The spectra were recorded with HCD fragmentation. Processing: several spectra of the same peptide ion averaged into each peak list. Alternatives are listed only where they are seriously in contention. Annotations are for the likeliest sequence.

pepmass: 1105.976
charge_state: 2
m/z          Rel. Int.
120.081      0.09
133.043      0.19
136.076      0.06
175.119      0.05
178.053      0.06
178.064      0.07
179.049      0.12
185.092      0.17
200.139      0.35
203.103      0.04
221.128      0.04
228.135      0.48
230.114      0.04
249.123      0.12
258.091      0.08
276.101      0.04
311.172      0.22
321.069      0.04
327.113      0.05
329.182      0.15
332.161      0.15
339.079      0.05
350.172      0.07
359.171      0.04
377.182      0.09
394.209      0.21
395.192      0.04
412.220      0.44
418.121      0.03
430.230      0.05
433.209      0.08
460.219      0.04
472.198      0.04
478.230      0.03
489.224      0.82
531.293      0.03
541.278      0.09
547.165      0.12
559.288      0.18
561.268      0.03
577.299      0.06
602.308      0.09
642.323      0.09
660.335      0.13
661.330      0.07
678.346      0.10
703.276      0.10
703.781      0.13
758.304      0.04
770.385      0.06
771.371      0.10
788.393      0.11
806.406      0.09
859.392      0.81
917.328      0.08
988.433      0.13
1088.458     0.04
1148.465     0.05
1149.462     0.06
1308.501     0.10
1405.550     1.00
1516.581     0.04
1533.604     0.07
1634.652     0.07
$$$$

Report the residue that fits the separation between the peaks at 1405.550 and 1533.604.
The interval measures 128.054 and matches glutamine (Q), residue mass 128.059.

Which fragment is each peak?
120.081,immonium F
133.043,immonium C(cam)
179.049,y1
185.092,int. TT-H2O
200.139,a2
203.103,int. TT
221.128,int. TF-CO
228.135,b2
230.114,int. TQ
249.123,int. TF
258.091,int. PC[Carbamidomethyl]
311.172,b3-H2O
321.069,int. C[Carbamidomethyl]C[Carbamidomethyl]
329.182,b3
332.161,int. TTF-H2O
350.172,int. TTF
359.171,int. FTQ-H2O
377.182,int. FTQ
412.220,b4-H2O
418.121,int. PC[Carbamidomethyl]C[Carbamidomethyl]
430.230,b4
472.198,y4-NH3
478.230,int. TFTQ
489.224,y4
547.165,int. PC[Carbamidomethyl]C[Carbamidomethyl]E
559.288,b5-H2O
577.299,b5
602.308,y5
660.335,b6-H2O
661.330,b6-H2O 13C
678.346,b6
703.276,y11 2+
703.781,y11 2+ 13C
758.304,y12-H2O 2+
788.393,b7-H2O
806.406,b7
859.392,y7
988.433,y8
1148.465,y9
1149.462,y9 13C
1308.501,y10
1405.550,y11
1516.581,y12-NH3
1533.604,y12
1634.652,y13

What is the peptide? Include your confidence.
1) NLTTFTQPC[Carbamidomethyl]C[Carbamidomethyl]EPC[Carbamidomethyl]LPRGC[Carbamidomethyl] [99%]

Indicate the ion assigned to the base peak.
m/z 1405.550 is y11: the last 11 residues (PCCEPCLPRGC), charge 1+.